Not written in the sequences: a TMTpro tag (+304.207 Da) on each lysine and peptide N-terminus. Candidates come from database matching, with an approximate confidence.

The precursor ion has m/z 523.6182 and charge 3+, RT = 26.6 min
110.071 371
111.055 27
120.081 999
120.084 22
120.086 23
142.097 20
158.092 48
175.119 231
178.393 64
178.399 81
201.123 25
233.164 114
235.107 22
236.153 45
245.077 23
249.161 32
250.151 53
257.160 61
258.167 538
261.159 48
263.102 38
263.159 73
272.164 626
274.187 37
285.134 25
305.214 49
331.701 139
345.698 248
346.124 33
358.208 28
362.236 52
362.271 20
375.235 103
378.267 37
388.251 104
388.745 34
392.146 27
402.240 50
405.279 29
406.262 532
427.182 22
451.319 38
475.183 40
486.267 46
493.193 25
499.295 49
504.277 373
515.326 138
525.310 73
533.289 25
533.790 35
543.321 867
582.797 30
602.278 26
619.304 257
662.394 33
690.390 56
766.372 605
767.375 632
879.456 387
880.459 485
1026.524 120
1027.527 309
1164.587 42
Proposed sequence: THFLFDETVR (prob. 80%); or THFIFDETVR (prob. 15%)
These differ only by I and L, which have the same mass.
Neutral mass: 1567.833 Da
Fragment ions under the best match: 110.07 = imm. H; 120.08 = imm. F; 158.09 = y1-NH3; 175.12 = y1; 201.12 = internal TV; 233.16 = internal FL-CO; 235.11 = internal FD-CO; 245.08 = internal DE; 257.16 = y2-NH3; 261.16 = internal FL; 263.10 = internal FD; 263.16 = b2-H2O^2; 272.16 = b2^2; 274.19 = y2; 285.13 = internal HF; 305.21 = intact tag; 345.70 = b3^2; 346.12 = internal DET; 358.21 = y3-NH3; 375.24 = y3; 378.27 = a1; 392.15 = internal FDE; 402.24 = b4^2; 406.26 = b1; 486.27 = y4-H2O; 493.19 = internal FDET; 504.28 = y4; 515.33 = a2; 525.31 = b2-H2O; 533.29 = b6^2; 543.32 = b2; 602.28 = y5-NH3; 619.30 = y5; 662.39 = a3; 690.39 = b3; 766.37 = y6; 879.46 = y7; 1026.52 = y8

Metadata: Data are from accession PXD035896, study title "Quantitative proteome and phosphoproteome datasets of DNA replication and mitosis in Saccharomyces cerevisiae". The origin of the sample is Saccharomyces cerevisiae. The study profiles proteome and phosphoproteome changes during S-phase progression and mitotic arrest in budding yeast. Triplicate cultures were synchronized in G1 with alpha factor and released into fresh medium (harvested at 30 and 40 min, early and late S-phase) or into nocodazole (harvested at 90 min, mitotic arrest). Samples were multiplexed with TMT isobaric tags. Experimental condition: strain: W303; material: cells; genotype: wild type; medium: YEPD (yeast extract, peptone, glucose); method: TMT isobaric labelling. The digest was prepared with trypsin. Ion dissociation was performed by HCD.